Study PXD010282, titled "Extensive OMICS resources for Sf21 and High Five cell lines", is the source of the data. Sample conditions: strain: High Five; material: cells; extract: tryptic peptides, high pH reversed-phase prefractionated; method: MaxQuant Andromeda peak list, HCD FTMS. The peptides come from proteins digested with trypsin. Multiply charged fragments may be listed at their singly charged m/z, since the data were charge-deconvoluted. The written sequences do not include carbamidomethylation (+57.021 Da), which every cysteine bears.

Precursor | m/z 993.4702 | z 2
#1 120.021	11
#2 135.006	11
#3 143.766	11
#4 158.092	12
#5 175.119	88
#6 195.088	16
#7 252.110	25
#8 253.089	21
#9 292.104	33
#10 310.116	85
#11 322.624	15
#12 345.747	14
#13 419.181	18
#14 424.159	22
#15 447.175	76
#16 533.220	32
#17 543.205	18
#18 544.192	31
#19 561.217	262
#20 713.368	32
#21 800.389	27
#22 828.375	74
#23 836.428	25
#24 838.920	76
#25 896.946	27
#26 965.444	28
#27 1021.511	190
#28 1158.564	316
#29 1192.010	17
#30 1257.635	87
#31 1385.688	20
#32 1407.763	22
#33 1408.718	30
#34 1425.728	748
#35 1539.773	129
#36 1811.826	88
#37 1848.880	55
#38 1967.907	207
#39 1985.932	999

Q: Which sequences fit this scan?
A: {"HGDHNPAVHGQTFLANDR": "99%"}

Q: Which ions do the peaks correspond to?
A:
175.119,y1+
836.428,y7+
1021.511,y9+
1158.564,y10+
1257.635,y11+
1425.728,y13+
713.368,y13++
1539.773,y14+
838.920,y15++
1848.880,y17+
195.088,b2+
310.116,b3+
447.175,b4+
561.217,b5+
828.375,b8+
965.444,b9+
1811.826,b17+
158.092,y1-NH3+
292.104,b3-H2O+
543.205,b5-H2O+
544.192,b5-NH3+
419.181,a4+
533.220,a5+
1985.932,parent+
252.110,internal-HN
424.159,internal-GDHN

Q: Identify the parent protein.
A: Moesin/ezrin/radixin homolog 1 (LOC113501302, A0A7E5WBV4, Trichoplusia ni), residues 152 to 169 (not unique: other genes encoding it, 1).

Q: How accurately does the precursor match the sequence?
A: The theoretical value, m/z 993.4699, yields a relative error of +0.3 ppm.